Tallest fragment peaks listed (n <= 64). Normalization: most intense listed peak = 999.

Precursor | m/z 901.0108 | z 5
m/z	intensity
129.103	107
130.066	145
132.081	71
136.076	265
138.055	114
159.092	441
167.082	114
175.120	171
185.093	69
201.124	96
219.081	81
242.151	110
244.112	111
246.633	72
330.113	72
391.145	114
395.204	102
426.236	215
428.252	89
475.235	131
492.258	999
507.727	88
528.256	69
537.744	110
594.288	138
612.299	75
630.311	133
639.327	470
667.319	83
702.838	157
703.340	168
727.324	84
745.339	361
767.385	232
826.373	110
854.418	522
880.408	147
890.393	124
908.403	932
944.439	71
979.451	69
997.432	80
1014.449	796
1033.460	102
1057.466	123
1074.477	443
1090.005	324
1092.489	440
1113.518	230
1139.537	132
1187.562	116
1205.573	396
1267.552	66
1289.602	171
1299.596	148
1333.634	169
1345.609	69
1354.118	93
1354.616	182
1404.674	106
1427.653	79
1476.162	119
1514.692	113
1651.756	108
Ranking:
  KGELSDDYPSLQAM[+15.9949]GWEGNEVGSFHVHSGAWVC[+57.0215]SQFPGYR	confident
Calculated mass: 4499.9964 Da | Precursor error: +4.7 ppm | Bonds covered: 25 of 39 | From protein: Beta-crystallin A4 (CRYBA4, P53673) | Residues: 119-158 | Order taken from the database: K1-L4, S5-D6, P9-S10, M14-W16, G18-E20, G22-F24, H25-V26, G29-A30, G38-Y39
What each peak is: y1 175.120, y3 395.204, y4 492.258, y4^2+ 246.633, y5 639.327, y6 767.385, y7 854.418, y8 1014.449, y8^2+ 507.727, y9 1113.518, y10 1299.596, y12 1427.653, y13 1514.692, y14 1651.756, y14^2+ 826.373, y16^2+ 944.439, y19^2+ 1090.005, y20^2+ 1139.537, y23^2+ 1289.602, y24^2+ 1354.118, b4 428.252, b6 630.311, b7 745.339, b8 908.403, b10 1092.489, b11 1205.573, b12 1333.634, b12^2+ 667.319, b13 1404.674, b13^2+ 702.838, y4-NH3 475.235, y8-NH3 997.432, y24-NH3^2+ 1345.609, b6-H2O 612.299, b7-H2O 727.324, b8-H2O 890.393, b10-H2O 1074.477, b10-H2O^2+ 537.744, b11-H2O 1187.562, b11-H2O^2+ 594.288, a8 880.408, int PS-H2O 167.082, int PS 185.093, int LS 201.124, int AM[+15.9949] 219.081, int LQ 242.151, int M[+15.9949]GW 391.145, int PSLQ 426.236, Y immonium 136.076, W immonium 159.092, b13^2+ isotope 703.340, y24^2+ isotope 1354.616

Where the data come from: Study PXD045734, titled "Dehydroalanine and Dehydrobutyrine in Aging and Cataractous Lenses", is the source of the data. In terms of species, the sample is from Homo sapiens. The proteins were cleaved with trypsin. The mass spectrometer used was Q Exactive, with HCD as the fragmentation method.